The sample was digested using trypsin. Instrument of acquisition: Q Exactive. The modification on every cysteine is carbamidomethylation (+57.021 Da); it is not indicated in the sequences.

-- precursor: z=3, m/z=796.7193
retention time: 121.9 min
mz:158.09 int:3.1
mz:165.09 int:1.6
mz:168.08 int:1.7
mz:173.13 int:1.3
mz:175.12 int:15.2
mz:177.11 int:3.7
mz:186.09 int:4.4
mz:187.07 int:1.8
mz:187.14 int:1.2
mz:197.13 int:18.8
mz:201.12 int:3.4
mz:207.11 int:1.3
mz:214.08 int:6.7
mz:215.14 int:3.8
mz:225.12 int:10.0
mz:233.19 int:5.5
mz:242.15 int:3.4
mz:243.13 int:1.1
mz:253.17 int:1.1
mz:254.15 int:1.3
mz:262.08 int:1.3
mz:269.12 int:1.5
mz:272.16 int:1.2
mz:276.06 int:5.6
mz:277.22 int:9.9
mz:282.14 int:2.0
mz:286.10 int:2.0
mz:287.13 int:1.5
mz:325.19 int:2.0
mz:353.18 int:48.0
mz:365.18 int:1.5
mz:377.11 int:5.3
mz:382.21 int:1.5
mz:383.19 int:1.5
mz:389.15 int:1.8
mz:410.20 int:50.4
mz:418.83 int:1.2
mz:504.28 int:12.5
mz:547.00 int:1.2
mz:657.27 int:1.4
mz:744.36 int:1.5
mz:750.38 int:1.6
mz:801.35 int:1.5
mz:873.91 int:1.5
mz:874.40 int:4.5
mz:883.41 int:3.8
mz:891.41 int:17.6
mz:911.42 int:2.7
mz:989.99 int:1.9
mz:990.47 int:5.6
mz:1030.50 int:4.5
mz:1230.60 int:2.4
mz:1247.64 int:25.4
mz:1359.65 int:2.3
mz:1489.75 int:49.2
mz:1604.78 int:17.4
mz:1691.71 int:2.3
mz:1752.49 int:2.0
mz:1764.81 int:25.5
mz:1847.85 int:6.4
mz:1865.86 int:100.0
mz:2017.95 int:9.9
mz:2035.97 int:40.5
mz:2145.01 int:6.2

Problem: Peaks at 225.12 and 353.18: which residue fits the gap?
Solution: Observed difference: 128.06. Matching residue: glutamine (Q). Residue mass: 128.06.

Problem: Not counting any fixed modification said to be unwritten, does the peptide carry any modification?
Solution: Yes, it bears cyclisation to pyroglutamate on the N-terminus.

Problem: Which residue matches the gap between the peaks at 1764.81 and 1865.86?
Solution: The residue mass of threonine (T) is 101.05, which matches the gap of 101.05.

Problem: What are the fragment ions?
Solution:
| m/z | ion |
|---|---|
| 175.12 | y1 +R |
| 504.28 | y4 +SLE |
| 891.41 | y8 |
| 1247.64 | y11 +SLR |
| 1489.75 | y13 +LE |
| 1604.78 | y14 +D |
| 1764.81 | y15 +C |
| 1865.86 | y16 +T |
| 2035.97 | y18 +GL |
| 225.12 | b2 +[Gln->pyro-Glu]-QI |
| 353.18 | b3 +Q |
| 410.20 | b4 +G |
| 158.09 | y1-NH3 |
| 287.13 | y2-NH3 |
| 365.18 | y6-H2O(2+) |
| 1030.50 | y9-NH3 |
| 1230.60 | y11-NH3 |
| 1359.65 | y12-NH3 |
| 873.91 | y15-H2O(2+) |
| 1847.85 | y16-H2O |
| 2017.95 | y18-H2O |
| 207.11 | b2-H2O |
| 197.13 | a2 |
| 325.19 | a3 |
| 382.21 | a4 |
| 173.13 | int SL-CO |
| 186.09 | int QG |
| 187.14 | int LT-CO |
| 201.12 | int SL |
| 215.14 | int LT |
| 242.15 | int IQ |
| 243.13 | int LE |
| 254.15 | int GLT-H2O |
| 262.08 | int TC |
| 272.16 | int GLT |
| 276.06 | int CD |
| 377.11 | int TCD |
| 389.15 | int CDL |

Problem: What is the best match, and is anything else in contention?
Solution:
#1 [Gln->pyro-Glu]-QIQGLTCDLESLRGSNESLER (prob. 99%)

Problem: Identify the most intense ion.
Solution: mz=1865.86; ion=y16; description=the last 16 residues (TCDLESLRGSNESLER), charge 1+

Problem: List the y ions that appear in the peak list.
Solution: y1, y4, y8, y11, y13, y14, y15, y16 and y18.

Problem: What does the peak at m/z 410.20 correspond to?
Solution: m/z 410.20: b4, the first 4 residues (QIQG), charge 1+.